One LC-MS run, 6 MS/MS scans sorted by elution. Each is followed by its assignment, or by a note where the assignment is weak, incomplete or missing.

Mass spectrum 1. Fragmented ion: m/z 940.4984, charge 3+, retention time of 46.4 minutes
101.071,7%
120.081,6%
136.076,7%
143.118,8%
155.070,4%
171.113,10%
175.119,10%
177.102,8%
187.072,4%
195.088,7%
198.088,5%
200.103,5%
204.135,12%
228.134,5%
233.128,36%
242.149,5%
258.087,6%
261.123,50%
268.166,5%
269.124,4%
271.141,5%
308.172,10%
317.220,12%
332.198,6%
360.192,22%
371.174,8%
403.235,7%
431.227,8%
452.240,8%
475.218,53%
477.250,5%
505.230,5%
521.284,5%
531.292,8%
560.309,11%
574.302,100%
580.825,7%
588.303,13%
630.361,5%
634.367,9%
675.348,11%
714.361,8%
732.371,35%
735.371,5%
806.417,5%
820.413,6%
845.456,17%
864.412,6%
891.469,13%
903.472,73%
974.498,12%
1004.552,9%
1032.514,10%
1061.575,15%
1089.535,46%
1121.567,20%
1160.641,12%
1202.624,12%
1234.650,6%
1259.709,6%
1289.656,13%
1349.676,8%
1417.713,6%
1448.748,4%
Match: GHLVNIGEAIGVVAAQSIGEPGTQLTMR picked at isotope +1 (probable)
Calculated monoisotopic mass: 2817.4807 Da
Share of listed intensity explained: 39%
Order not shown by the fragments: G1-H2, V4-N5, G7-A9, G22-M27
Labelled peaks:
101.071,7% immonium Q
120.081,6% n/a
136.076,7% n/a
143.118,8% n/a
155.070,4% n/a
171.113,10% n/a
175.119,10% y1
177.102,8% n/a
187.072,4% n/a
195.088,7% b2
198.088,5% n/a
200.103,5% n/a
204.135,12% n/a
228.134,5% n/a
233.128,36% n/a
242.149,5% internal AIG
258.087,6% n/a
261.123,50% n/a
268.166,5% n/a
269.124,4% n/a
271.141,5% internal AAQ
308.172,10% b3
317.220,12% n/a
332.198,6% n/a
360.192,22% n/a
371.174,8% n/a
403.235,7% n/a
431.227,8% n/a
452.240,8% y8^2
475.218,53% n/a
477.250,5% n/a
505.230,5% n/a
521.284,5% b5
531.292,8% b11^2
560.309,11% n/a
574.302,100% n/a
580.825,7% b12^2
588.303,13% n/a
630.361,5% b13^2
634.367,9% b6
675.348,11% n/a
714.361,8% n/a
732.371,35% y6-NH3
735.371,5% n/a
806.417,5% y7
820.413,6% n/a
845.456,17% n/a
864.412,6% n/a
891.469,13% b9
903.472,73% y8
974.498,12% n/a
1004.552,9% b10
1032.514,10% y9
1061.575,15% b11
1089.535,46% y10
1121.567,20% n/a
1160.641,12% b12
1202.624,12% y11
1234.650,6% n/a
1259.709,6% b13
1289.656,13% y12
1349.676,8% n/a
1417.713,6% y13
1448.748,4% n/a

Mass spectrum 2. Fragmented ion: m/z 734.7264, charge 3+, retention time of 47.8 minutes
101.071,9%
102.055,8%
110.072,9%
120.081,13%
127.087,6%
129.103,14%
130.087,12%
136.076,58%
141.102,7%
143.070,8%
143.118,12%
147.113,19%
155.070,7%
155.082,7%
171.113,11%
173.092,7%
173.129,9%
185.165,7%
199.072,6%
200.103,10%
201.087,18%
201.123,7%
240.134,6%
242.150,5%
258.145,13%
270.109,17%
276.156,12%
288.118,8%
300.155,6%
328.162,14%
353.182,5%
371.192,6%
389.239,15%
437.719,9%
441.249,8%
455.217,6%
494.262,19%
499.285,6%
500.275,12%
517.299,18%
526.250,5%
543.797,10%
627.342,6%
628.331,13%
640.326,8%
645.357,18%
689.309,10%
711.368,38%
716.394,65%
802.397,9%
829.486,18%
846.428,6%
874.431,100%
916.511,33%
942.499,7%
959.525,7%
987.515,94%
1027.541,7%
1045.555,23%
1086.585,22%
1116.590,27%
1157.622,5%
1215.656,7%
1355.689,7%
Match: [+57.0215]-KPELDAYLVAESIAQQLEK (outside chance); alternatively KPE[+57.0215]LDAYLVAESIAQQLEK (outside chance); alternatively KPELD[+57.0215]AYLVAESIAQQLEK (outside chance)
Positional isomers that this scan does not fully resolve.
Labelled peaks (best match):
101.071,9% immonium Q
102.055,8% immonium E
110.072,9% n/a
120.081,13% n/a
127.087,6% n/a
129.103,14% y1-H2O
130.087,12% y1-NH3
136.076,58% immonium Y
141.102,7% n/a
143.070,8% n/a
143.118,12% internal VA-CO
147.113,19% y1
155.070,7% n/a
155.082,7% n/a
171.113,11% internal VA
173.092,7% internal AE-CO
173.129,9% internal SI-CO
185.165,7% n/a
199.072,6% n/a
200.103,10% internal AQ
201.087,18% internal AE
201.123,7% internal SI
240.134,6% n/a
242.150,5% internal QL
258.145,13% y2-H2O
270.109,17% internal AES-H2O
276.156,12% y2
288.118,8% internal AES
300.155,6% internal LDA
328.162,14% internal AQQ
353.182,5% internal QLE-H2O
371.192,6% internal QLE
389.239,15% y3
437.719,9% b7^2
441.249,8% internal IAQQ
455.217,6% internal PELD
494.262,19% b8^2
499.285,6% y4-H2O
500.275,12% y4-NH3
517.299,18% y4
526.250,5% internal PELDA
543.797,10% b9^2
627.342,6% y5-H2O
628.331,13% y5-NH3
640.326,8% b5
645.357,18% y5
689.309,10% n/a
711.368,38% b6
716.394,65% y6
802.397,9% n/a
829.486,18% y7
846.428,6% n/a
874.431,100% b7
916.511,33% y8
942.499,7% n/a
959.525,7% a8
987.515,94% b8
1027.541,7% y9-H2O
1045.555,23% y9
1086.585,22% b9
1116.590,27% y10
1157.622,5% b10
1215.656,7% y11
1355.689,7% b12-H2O

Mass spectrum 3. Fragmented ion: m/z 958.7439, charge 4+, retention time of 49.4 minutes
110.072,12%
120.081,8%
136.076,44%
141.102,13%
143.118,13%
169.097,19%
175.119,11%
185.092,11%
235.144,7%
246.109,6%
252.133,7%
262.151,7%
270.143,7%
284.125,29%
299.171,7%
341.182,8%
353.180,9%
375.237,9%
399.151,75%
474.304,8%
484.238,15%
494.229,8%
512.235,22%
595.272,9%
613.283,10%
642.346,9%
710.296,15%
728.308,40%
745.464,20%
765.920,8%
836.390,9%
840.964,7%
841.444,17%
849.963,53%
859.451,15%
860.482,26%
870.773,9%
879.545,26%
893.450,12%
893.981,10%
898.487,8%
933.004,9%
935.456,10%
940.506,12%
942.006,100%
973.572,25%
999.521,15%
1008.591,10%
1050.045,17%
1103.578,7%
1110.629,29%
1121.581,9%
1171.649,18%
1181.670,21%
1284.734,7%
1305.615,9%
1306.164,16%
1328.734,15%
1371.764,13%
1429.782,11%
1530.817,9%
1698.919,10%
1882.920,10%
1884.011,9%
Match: TGSITSIQAVYVPADDLTDPSPATTFAHLDATVVLSR picked at isotope +2 (secure)
Calculated monoisotopic mass: 3828.9422 Da
Share of listed intensity explained: 74%
Order not shown by the fragments: T1-S3, I4-A9, V10-Y11, P13-L17, P20-S21, P22-A23, A31-V33
Labelled peaks:
110.072,12% immonium H
120.081,8% immonium F
136.076,44% immonium Y
141.102,13% internal PA-CO
143.118,13% n/a
169.097,19% internal PA
175.119,11% y1
185.092,11% internal PS
235.144,7% n/a
246.109,6% b3
252.133,7% internal PAT-H2O
262.151,7% y2
270.143,7% internal PAT
284.125,29% internal PAD
299.171,7% internal QAV
341.182,8% b4-H2O
353.180,9% internal PSPA
375.237,9% y3
399.151,75% internal PADD
474.304,8% y4
484.238,15% n/a
494.229,8% n/a
512.235,22% internal PADDL
595.272,9% n/a
613.283,10% internal PADDLT
642.346,9% b7-H2O
710.296,15% n/a
728.308,40% n/a
745.464,20% y7
765.920,8% y14^2
836.390,9% n/a
840.964,7% y16-H2O^2
841.444,17% b9-H2O
849.963,53% y16^2
859.451,15% b9
860.482,26% y8
870.773,9% y25^3
879.545,26% n/a
893.450,12% n/a
893.981,10% n/a
898.487,8% n/a
933.004,9% y18-H2O^2
935.456,10% n/a
940.506,12% b10-H2O
942.006,100% y18^2
973.572,25% y9
999.521,15% y19^2
1008.591,10% n/a
1050.045,17% y20^2
1103.578,7% b11-H2O
1110.629,29% y10
1121.581,9% b11
1171.649,18% n/a
1181.670,21% y11
1284.734,7% n/a
1305.615,9% n/a
1306.164,16% n/a
1328.734,15% y12
1371.764,13% n/a
1429.782,11% y13
1530.817,9% y14
1698.919,10% y16
1882.920,10% n/a
1884.011,9% n/a

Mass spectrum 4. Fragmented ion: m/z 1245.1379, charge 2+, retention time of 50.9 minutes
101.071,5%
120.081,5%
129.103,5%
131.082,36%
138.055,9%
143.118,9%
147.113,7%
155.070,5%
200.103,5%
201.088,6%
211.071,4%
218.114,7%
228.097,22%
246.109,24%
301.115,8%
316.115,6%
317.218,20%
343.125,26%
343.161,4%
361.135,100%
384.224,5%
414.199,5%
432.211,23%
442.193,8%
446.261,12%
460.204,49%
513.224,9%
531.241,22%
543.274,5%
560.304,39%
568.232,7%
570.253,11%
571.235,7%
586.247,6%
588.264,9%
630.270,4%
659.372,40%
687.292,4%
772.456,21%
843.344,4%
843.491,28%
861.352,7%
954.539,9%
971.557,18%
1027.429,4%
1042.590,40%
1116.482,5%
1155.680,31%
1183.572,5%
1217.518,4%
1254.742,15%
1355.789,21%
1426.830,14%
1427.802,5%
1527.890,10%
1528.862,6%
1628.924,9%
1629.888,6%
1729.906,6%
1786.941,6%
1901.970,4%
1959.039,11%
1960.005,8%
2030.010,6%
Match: [+57.0215]-TSDVAGDGTTTATVLAQAIVNEGLK (favoured)
Labelled peaks:
101.071,5% immonium Q
120.081,5% n/a
129.103,5% y1-H2O
131.082,36% a1
138.055,9% n/a
143.118,9% n/a
147.113,7% y1
155.070,5% n/a
200.103,5% internal AQ
201.088,6% n/a
211.071,4% n/a
218.114,7% a2
228.097,22% b2-H2O
246.109,24% b2
301.115,8% internal NEG
316.115,6% n/a
317.218,20% y3
343.125,26% b3-H2O
343.161,4% internal VNE
361.135,100% b3
384.224,5% internal LAQA
414.199,5% internal NEGL
432.211,23% a4
442.193,8% b4-H2O
446.261,12% y4
460.204,49% b4
513.224,9% n/a
531.241,22% b5
543.274,5% y5-NH3
560.304,39% y5
568.232,7% n/a
570.253,11% b6-H2O
571.235,7% n/a
586.247,6% n/a
588.264,9% b6
630.270,4% n/a
659.372,40% y6
687.292,4% n/a
772.456,21% y7
843.344,4% b9-H2O
843.491,28% y8
861.352,7% b9
954.539,9% n/a
971.557,18% y9
1027.429,4% n/a
1042.590,40% y10
1116.482,5% b12-H2O
1155.680,31% y11
1183.572,5% n/a
1217.518,4% b13-H2O
1254.742,15% y12
1355.789,21% y13
1426.830,14% y14
1427.802,5% n/a
1527.890,10% n/a
1528.862,6% n/a
1628.924,9% y16
1629.888,6% n/a
1729.906,6% n/a
1786.941,6% n/a
1901.970,4% n/a
1959.039,11% y20
1960.005,8% n/a
2030.010,6% n/a

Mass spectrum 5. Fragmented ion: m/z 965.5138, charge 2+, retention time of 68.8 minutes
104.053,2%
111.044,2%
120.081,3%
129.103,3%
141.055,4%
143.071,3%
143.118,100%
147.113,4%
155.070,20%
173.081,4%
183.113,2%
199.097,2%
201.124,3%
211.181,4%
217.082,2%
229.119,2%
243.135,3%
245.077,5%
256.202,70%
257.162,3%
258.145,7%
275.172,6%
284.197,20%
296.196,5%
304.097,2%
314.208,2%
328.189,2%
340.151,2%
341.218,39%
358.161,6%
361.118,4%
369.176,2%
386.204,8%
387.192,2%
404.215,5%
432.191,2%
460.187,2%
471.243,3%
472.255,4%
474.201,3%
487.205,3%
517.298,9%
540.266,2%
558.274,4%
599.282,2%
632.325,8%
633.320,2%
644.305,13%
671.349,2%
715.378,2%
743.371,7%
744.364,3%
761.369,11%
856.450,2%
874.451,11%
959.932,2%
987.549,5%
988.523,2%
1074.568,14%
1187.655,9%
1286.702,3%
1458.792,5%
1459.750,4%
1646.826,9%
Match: [+57.0215]-ILGMGDVLSLIEDIEQK (favoured)
Labelled peaks:
104.053,2% immonium M
111.044,2% n/a
120.081,3% n/a
129.103,3% y1-H2O
141.055,4% n/a
143.071,3% n/a
143.118,100% a1
147.113,4% y1
155.070,20% n/a
173.081,4% n/a
183.113,2% internal LS-H2O
199.097,2% n/a
201.124,3% internal LS
211.181,4% n/a
217.082,2% internal ED-CO
229.119,2% internal DI
243.135,3% internal IE
245.077,5% internal ED
256.202,70% a2
257.162,3% y2-H2O
258.145,7% y2-NH3
275.172,6% y2
284.197,20% b2
296.196,5% internal LSL-H2O
304.097,2% internal MGD
314.208,2% internal LSL
328.189,2% internal DVL
340.151,2% internal IED-H2O
341.218,39% b3
358.161,6% internal IED
361.118,4% internal GMGD
369.176,2% n/a
386.204,8% y3-H2O
387.192,2% y3-NH3
404.215,5% y3
432.191,2% n/a
460.187,2% n/a
471.243,3% internal LIED
472.255,4% b4
474.201,3% n/a
487.205,3% internal EDIE
517.298,9% y4
540.266,2% n/a
558.274,4% n/a
599.282,2% n/a
632.325,8% y5
633.320,2% n/a
644.305,13% b6
671.349,2% n/a
715.378,2% a7
743.371,7% b7
744.364,3% n/a
761.369,11% y6
856.450,2% b8
874.451,11% y7
959.932,2% n/a
987.549,5% y8
988.523,2% n/a
1074.568,14% y9
1187.655,9% y10
1286.702,3% y11
1458.792,5% n/a
1459.750,4% n/a
1646.826,9% y15

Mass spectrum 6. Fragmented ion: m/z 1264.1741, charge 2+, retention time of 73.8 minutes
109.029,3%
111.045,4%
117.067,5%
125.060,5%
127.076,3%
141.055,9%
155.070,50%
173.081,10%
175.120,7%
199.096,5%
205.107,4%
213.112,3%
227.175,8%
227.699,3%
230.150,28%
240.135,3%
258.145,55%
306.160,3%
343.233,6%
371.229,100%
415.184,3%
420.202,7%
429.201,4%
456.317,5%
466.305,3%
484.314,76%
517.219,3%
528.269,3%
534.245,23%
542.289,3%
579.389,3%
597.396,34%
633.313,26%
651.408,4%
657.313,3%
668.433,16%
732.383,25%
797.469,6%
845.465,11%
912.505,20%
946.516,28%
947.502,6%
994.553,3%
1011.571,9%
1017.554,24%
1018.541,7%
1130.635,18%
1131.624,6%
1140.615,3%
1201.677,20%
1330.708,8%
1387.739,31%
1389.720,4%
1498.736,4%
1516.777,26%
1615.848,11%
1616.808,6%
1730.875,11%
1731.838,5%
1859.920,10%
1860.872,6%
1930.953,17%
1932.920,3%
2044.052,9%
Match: [+57.0215]-SLLIIAEDVEGEALATLVVNNMR (favoured)
Labelled peaks:
109.029,3% n/a
111.045,4% n/a
117.067,5% a1
125.060,5% n/a
127.076,3% n/a
141.055,9% n/a
155.070,50% n/a
173.081,10% n/a
175.120,7% y1
199.096,5% n/a
205.107,4% n/a
213.112,3% n/a
227.175,8% internal LL
227.699,3% n/a
230.150,28% a2
240.135,3% b2-H2O
258.145,55% b2
306.160,3% y2
343.233,6% a3
371.229,100% b3
415.184,3% internal AEDV
420.202,7% y3
429.201,4% internal IAED
456.317,5% a4
466.305,3% b4-H2O
484.314,76% b4
517.219,3% y4-NH3
528.269,3% n/a
534.245,23% y4
542.289,3% n/a
579.389,3% b5-H2O
597.396,34% b5
633.313,26% y5
651.408,4% n/a
657.313,3% n/a
668.433,16% b6
732.383,25% y6
797.469,6% b7
845.465,11% y7
912.505,20% b8
946.516,28% y8
947.502,6% n/a
994.553,3% n/a
1011.571,9% b9
1017.554,24% y9
1018.541,7% n/a
1130.635,18% y10
1131.624,6% n/a
1140.615,3% b10
1201.677,20% y11
1330.708,8% y12
1387.739,31% y13
1389.720,4% n/a
1498.736,4% n/a
1516.777,26% y14
1615.848,11% y15
1616.808,6% n/a
1730.875,11% y16
1731.838,5% n/a
1859.920,10% y17
1860.872,6% n/a
1930.953,17% y18
1932.920,3% n/a
2044.052,9% y19

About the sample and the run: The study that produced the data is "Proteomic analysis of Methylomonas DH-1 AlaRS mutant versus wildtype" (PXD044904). The biological material was derived from Methylomonas sp. The sample: strain: DH-1; material: cells; medium: nitrate mineral salts medium with 20% methane. Protein digestion was performed with trypsin. Peptides were fragmented with HCD and the spectra were recorded on Q Exactive Plus.